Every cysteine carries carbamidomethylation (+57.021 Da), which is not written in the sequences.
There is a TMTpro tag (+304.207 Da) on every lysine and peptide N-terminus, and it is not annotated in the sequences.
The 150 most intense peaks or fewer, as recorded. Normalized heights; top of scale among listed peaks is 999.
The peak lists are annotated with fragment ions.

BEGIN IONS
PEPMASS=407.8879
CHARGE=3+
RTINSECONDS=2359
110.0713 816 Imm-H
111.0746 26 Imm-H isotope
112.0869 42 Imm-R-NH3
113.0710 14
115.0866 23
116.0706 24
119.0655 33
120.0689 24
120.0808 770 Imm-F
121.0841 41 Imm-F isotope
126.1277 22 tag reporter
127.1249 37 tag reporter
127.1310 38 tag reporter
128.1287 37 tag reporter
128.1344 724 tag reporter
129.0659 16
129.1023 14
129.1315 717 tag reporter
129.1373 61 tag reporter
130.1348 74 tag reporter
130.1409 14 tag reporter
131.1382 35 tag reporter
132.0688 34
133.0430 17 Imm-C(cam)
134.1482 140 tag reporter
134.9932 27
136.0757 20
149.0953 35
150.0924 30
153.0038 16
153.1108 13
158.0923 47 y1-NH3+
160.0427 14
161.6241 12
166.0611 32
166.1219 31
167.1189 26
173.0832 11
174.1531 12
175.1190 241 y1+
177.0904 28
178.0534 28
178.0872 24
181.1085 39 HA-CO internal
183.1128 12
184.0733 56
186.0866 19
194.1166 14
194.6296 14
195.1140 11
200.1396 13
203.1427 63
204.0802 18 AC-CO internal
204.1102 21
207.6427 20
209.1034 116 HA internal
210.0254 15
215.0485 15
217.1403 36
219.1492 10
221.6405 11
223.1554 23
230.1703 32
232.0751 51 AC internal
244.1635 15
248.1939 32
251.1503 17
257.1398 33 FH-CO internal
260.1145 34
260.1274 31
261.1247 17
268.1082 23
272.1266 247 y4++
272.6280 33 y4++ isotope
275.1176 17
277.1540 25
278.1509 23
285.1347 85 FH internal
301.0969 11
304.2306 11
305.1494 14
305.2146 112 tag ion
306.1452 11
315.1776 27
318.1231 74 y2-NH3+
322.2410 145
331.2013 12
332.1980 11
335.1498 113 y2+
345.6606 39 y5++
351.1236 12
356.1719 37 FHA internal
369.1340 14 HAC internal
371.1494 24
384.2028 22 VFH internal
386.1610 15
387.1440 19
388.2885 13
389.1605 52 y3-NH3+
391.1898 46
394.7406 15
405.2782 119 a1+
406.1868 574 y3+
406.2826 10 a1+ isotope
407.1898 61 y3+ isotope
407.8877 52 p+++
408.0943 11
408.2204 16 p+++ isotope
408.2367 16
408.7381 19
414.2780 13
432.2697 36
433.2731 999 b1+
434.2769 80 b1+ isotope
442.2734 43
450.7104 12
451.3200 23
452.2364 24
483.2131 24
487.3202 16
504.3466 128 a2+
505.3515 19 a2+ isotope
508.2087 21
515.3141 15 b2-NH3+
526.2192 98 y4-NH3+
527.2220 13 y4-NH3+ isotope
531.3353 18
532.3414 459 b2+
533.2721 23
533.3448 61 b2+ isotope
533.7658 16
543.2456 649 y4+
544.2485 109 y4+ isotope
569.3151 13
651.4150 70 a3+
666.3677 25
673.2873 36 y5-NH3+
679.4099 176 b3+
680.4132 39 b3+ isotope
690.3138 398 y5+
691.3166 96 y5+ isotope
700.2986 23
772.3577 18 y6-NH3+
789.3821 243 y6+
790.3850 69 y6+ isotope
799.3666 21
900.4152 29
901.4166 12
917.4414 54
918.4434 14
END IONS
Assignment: QVFHACR, 99%
Mods: only the fixed ones; Elemental formula: C47[13C]7H85N15[15N]2O13S; Calculated mass: 1220.6409 Da; Protein match: Dihydropyrimidinase-related protein 5 (Dpysl5, Q9EQF6); Position in protein: 176-182; Organism: Mus musculus; Termini: one end was not made by the enzyme; Stretches of unproven order: none

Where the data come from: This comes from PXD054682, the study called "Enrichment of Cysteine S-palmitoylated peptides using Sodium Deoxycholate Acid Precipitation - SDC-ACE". The study covers Acyrthosiphon pisum and Mus musculus. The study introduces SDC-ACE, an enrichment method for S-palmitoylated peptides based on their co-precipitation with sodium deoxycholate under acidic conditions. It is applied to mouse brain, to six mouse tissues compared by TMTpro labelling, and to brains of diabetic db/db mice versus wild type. Sample conditions: material: tissue membrane protein fraction (pooled TMT mix of six tissues); tmt channels: kidney, heart, brain, liver, brown adipose tissue, white adipose tissue (2 replicates each), tissue mixture; extract: SDC-ACE enriched de-palmitoylated peptides; method: TMTpro labelling, high pH RP fractionation, Orbitrap Exploris 480, HCD; fraction: high pH fraction 04. The digesting enzyme was trypsin. Frag. method: HCD.